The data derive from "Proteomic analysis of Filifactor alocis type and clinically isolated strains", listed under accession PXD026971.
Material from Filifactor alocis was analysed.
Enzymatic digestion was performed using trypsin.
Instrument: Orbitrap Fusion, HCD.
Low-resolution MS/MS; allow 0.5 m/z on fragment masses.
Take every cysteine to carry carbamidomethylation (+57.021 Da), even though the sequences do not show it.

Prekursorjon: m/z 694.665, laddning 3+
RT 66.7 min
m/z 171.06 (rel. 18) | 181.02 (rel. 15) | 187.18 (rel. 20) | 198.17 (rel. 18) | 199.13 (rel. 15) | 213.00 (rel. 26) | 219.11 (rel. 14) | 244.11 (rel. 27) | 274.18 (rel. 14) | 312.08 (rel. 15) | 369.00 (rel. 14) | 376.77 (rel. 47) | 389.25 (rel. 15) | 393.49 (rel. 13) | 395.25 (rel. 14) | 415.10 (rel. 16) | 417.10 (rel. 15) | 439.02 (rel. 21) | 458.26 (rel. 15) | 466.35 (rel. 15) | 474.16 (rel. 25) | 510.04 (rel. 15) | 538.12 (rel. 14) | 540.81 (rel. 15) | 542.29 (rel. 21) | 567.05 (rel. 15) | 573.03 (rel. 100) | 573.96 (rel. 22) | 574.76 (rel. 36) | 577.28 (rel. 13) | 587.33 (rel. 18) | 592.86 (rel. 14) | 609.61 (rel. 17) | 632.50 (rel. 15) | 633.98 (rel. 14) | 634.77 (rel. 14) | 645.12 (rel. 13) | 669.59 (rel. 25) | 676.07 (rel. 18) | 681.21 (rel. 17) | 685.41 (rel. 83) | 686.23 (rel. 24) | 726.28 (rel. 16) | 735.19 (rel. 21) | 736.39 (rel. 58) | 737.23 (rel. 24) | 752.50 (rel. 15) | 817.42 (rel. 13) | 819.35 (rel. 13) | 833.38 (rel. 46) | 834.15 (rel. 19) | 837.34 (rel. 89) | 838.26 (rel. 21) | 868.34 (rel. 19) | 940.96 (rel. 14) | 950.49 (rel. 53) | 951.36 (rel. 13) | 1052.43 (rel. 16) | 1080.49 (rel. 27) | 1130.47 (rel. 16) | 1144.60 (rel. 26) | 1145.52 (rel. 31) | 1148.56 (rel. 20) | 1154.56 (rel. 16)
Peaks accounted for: [(736.39, "y6"), (837.34, "y7 +T"), (950.49, "y8 +L"), (1148.56, "y10 +PT"), (574.76, "y10++"), (274.18, "b2 +IC"), (389.25, "b3 +D"), (567.05, "b10++"), (819.35, "y7-H2O or a7"), (737.23, "y6 isotope"), (838.26, "y7 isotope"), (951.36, "y8 isotope")]
Top hit: ICDVEETSPTLTYNNIGR - 0.90
Modifications: only the fixed ones | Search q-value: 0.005 | From protein: Phosphoribosylamine--glycine ligase (purD, D6GSD6) | Protein positions: 1519-1536 | Species: Filifactor alocis | Precursor neutral mass: 2080.973 Da | Order not shown by the fragments: I1-C2, V4-S8, P9-T10, Y13-R18